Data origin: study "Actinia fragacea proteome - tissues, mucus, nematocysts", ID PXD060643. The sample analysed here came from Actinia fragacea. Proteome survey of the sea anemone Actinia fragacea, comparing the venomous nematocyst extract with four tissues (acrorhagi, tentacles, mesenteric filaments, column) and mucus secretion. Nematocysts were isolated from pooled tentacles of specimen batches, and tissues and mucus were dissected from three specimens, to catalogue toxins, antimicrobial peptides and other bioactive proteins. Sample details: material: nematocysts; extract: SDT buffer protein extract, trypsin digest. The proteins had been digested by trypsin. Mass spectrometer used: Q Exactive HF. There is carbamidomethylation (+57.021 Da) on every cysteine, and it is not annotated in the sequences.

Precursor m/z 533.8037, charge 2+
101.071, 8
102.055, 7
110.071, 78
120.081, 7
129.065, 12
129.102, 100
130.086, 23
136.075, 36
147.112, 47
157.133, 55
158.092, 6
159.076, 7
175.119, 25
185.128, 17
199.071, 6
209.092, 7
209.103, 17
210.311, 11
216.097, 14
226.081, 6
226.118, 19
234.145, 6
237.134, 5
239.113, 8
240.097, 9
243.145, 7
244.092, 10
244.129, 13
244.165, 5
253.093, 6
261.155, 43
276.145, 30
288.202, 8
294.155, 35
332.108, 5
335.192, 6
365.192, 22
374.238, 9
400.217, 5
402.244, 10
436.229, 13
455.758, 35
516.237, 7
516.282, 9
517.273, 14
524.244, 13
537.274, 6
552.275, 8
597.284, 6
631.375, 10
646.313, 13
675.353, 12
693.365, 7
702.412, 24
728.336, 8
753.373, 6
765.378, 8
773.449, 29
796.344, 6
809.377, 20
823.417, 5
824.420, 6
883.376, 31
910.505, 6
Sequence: GVHAAVSALNK
Chance of being right: 0.99
Alternatives: none in contention
Modified residues: none
Formula: C46H79N15O14
Calculated mass: 1065.5931 Da
Precursor error: -0.2 ppm
Bond coverage: 7 of 10
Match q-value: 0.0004
Residues the ladder does not order: G1-V2, V6-A8
Ions assigned:
Imm-H 110.071
a2 129.102
y1-NH3 130.086
y1 147.112
AL-CO internal 157.133
SA internal 159.076
AL internal 185.128
HA internal 209.103
VH internal 237.134
y2-H2O 243.145
y2-NH3 244.129
y2 261.155
b3-H2O 276.145
b3 294.155
b4 365.192
y3 374.238
b5 436.229
y9 2+ 455.758
y6 631.375
b8-H2O 675.353
b8 693.365
y7 702.412
y8 773.449
y9 910.505